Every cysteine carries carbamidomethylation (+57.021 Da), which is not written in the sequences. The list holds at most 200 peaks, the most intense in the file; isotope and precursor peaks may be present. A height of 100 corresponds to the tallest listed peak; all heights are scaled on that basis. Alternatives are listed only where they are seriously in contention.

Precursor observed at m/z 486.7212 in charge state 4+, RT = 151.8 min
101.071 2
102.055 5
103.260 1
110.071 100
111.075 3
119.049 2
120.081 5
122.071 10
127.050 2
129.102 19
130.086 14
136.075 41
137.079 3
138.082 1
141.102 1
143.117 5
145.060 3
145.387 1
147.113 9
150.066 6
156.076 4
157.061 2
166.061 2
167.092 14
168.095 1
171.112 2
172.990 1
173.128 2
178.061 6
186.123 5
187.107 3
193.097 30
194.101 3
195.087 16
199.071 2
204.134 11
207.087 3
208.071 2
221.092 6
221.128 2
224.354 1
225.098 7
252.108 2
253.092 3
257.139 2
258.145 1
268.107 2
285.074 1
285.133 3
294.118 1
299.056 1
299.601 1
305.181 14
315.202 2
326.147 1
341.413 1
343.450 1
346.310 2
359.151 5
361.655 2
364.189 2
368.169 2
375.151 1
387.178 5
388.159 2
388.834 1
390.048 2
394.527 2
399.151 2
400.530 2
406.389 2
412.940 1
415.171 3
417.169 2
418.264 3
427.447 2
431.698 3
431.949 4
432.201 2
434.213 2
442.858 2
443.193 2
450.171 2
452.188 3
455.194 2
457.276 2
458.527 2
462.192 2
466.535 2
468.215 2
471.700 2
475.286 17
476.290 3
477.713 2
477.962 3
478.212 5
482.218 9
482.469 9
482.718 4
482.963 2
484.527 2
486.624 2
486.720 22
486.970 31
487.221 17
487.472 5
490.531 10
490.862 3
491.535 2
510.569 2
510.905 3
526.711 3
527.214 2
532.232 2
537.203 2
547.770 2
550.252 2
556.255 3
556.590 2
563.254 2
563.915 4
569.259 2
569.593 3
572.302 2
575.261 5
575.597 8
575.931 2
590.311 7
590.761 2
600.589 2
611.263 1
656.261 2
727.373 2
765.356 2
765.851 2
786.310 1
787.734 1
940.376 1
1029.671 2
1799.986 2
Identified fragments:
102.055	Imm-E
110.071	Imm-H
111.075	Imm-H 13C
120.081	Imm-F
127.050	internal-GS-H2O
129.102	y1-H2O
130.086	y1-NH3
136.075	Imm-Y
137.079	Imm-Y 13C
143.117	internal-GL-CO
145.060	internal-GS
147.113	y1
167.092	internal-GH-CO
168.095	internal-GH-CO 13C
171.112	internal-GL
186.123	y2-H2O
187.107	y2-NH3
193.097	a2
194.101	a2 13C
195.087	internal-GH
204.134	y2
207.087	internal-SH-H2O
221.092	b2
225.098	internal-SH
252.108	internal-GHG
253.092	internal-HN[+0.9840]
257.139	internal-FH-CO
285.133	internal-FH
305.181	y3
326.147	internal-SHT
364.189	y7 2+
387.178	a4
400.530	y11 3+
415.171	b4
418.264	y4
431.698	y17 4+
431.949	y17 4+ 13C
432.201	y17 4+ 13C2
452.188	b13 3+
457.276	y5-H2O
475.286	y5
476.290	y5 13C
482.218	precursor-H2O 4+
482.469	precursor-H2O 4+ 13C
482.718	precursor-H2O 4+ 13C2
486.720	precursor 4+
486.970	precursor 4+ 13C
487.221	precursor 4+ 13C2
487.472	precursor 4+ 13C3
490.531	b14 3+
490.862	b14 3+ 13C
510.569	y15 3+
510.905	y15 3+ 13C
526.711	b11-H2O 2+
527.214	b11-H2O 2+ 13C
547.770	y10-H2O 2+
556.255	y16 3+
556.590	y16 3+ 13C
572.302	y6-H2O
575.261	y17 3+
575.597	y17 3+ 13C
575.931	y17 3+ 13C2
590.311	y6
727.373	y7
765.356	y15 2+
765.851	y15 2+ 13C
Candidate: GYGHGGSESHTFHN[+0.9840]GLTGK, probability 99%
PTMs: deamidation on N14 | Elemental formula: C83H118N26O29 | Calculated mass: 1942.8558 Da | Share of listed intensity explained: 77% | Protein match: Cysteine-rich protein 1 (Bma-exc-9, A0A0J9Y7X0) | Protein positions: 66-84 | Observed mass: 1942.856 Da

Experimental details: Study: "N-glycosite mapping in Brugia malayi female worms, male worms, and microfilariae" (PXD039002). The biological source of the sample is Brugia malayi. The sample: material: whole worms; time: adult male; treatment: PNGase F deglycosylation in 18O water; extract: total tryptic peptides (no enrichment). Digested with trypsin. Instrument | Q Exactive.